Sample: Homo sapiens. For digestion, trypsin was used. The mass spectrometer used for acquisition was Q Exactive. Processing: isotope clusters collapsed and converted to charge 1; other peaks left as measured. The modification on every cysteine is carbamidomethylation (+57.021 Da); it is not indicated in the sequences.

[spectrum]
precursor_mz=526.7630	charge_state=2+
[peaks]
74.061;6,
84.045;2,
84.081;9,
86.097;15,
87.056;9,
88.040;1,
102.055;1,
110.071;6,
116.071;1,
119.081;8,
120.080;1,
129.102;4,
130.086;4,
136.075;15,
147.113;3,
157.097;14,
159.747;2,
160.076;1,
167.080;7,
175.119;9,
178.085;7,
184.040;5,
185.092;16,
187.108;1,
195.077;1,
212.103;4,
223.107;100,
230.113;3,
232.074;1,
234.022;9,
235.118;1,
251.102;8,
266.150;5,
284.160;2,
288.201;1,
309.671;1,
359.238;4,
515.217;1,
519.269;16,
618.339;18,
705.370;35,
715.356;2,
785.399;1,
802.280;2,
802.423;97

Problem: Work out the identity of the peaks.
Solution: imm. L/I 86.10 | imm. Y 136.08 | int(PS-CO) 157.10 | int(PS-H2O) 167.08 | y1 175.12 | int(PS) 185.09 | int(SV) 187.11 | a2 223.11 | int(CA) 232.07 | b2 251.10 | int(PSV-H2O) 266.15 | int(PSV) 284.16 | y2 288.20 | y5++ 309.67 | y3 359.24 | y4 519.27 | y5 618.34 | y6 705.37 | y7-NH3 785.40 | y7 802.42

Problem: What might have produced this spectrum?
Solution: SYPSVCALR, 99%

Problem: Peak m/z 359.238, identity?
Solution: m/z 359.238 is due to y3, that is, the last 3 residues (ALR), charge 1+.

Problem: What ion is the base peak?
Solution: m/z 223.107 is assigned as a2, that is, the first 2 residues (SY), charge 1+, minus CO.